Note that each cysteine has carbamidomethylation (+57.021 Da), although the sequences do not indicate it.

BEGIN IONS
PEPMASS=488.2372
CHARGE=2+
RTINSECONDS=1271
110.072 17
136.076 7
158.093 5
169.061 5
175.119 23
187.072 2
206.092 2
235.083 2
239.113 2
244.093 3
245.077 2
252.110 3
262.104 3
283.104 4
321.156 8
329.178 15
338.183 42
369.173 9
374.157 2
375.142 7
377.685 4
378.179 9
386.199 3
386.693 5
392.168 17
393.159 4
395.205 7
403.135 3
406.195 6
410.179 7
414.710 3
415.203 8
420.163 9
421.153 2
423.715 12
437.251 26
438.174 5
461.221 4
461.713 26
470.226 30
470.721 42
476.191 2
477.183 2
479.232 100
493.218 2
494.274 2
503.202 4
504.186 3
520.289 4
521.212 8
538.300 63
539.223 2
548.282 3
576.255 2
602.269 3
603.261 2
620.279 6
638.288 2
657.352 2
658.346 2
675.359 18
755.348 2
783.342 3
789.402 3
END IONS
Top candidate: EGNHTVYR (99%)
Molecular formula: C41H62N14O14
Error: +2.9 ppm
Order not shown by the fragments: none
Peak labels: Imm-H 110.072, Imm-Y 136.076, y1-17 158.093, b2-18 169.061, y1 175.119, b2 187.072, internal-HT 239.113, internal-NH 252.110, b3-18 283.104, y2-17 321.156, y5-18^2 329.178, y2 338.183, y6-18^2 386.199, y6-17^2 386.693, y6^2 395.205, a4 410.179, y7-18^2 414.710, y7-17^2 415.203, b4-18 420.163, y7^2 423.715, y3 437.251, b4 438.174, parent-18^2 479.232, y4-18 520.289, b5-18 521.212, y4 538.300, b5 539.223, b6-18 620.279, b6 638.288, y5-18 657.352, y5 675.359, b7-18 783.342, y6 789.402

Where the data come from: Source organism: Homo sapiens. Dissociation method: HCD.